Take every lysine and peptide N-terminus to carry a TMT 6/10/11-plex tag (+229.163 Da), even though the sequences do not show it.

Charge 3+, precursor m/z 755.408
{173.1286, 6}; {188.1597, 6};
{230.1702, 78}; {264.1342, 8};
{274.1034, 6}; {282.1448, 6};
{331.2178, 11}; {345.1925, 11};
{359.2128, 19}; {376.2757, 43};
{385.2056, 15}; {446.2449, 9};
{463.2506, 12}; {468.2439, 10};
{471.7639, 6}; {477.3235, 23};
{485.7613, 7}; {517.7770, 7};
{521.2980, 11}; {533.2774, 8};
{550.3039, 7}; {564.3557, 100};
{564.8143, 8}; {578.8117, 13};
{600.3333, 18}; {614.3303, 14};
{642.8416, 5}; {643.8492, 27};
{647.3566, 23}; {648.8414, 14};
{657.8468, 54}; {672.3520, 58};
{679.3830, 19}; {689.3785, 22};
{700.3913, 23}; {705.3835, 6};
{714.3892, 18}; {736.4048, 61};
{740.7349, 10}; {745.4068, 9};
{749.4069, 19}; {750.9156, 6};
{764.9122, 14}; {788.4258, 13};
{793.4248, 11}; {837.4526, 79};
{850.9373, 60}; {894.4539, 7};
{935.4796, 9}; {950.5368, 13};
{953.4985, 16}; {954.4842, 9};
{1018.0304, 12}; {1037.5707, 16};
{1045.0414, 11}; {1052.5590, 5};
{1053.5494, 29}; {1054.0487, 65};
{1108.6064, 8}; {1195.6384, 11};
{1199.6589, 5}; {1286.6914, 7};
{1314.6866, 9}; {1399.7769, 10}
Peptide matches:
1. ESSRPPSVSASITGDSTK - 99%
Chemical formula: C89[13C]8H164N24[15N]2O35
Calculated mass: 2263.2061 Da
Bonds covered: 15 of 17
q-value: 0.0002
Protein match: Microtubule-associated protein futsch (futsch, Q9W596)
Location: 2952-2969
Protein's organism: Drosophila melanogaster
Precursor neutral mass: 2263.202 Da
Order not fixed by the main ion series: P5-S7
Fragment annotation: cleaved tag (230.1702); internal PPS-H2O (264.1342); internal TGD (274.1034); internal PPS (282.1448); a1 (331.2178); b4++ (345.1925); b1 (359.2128); y1 (376.2757); b5-NH3++ (385.2056); b2 (446.2449); internal PPSVS (468.2439); y2 (477.3235); b7++ (485.7613); b3 (533.2774); y3 (564.3557); b9++ (578.8117); b10++ (614.3303); b11-H2O++ (648.8414); b11++ (657.8468); b4-NH3 (672.3520); y4 (679.3830); b4 (689.3785); b12-H2O++ (705.3835); b12++ (714.3892); y5 (736.4048); precursor-H2O+++ (749.4069); b13++ (764.9122); y14++ (788.4258); b14++ (793.4248); y6 (837.4526); b15++ (850.9373); b16++ (894.4539); y7 (950.5368); y8 (1037.5707); b8-NH3 (1052.5590); y9 (1108.6064); y10 (1195.6384); a11 (1286.6914); b11 (1314.6866)

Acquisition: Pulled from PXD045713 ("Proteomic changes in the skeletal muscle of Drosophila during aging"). This sample is of Drosophila melanogaster origin. Conditions of this sample: run type: fraction series; strain: w1118; material: thorax (skeletal muscle), male; mixed conditions: age 1 week and 8 weeks; fraction: 10. The proteins had been digested by trypsin. The fragmentation method was HCD, and the measurements were made on Orbitrap Fusion.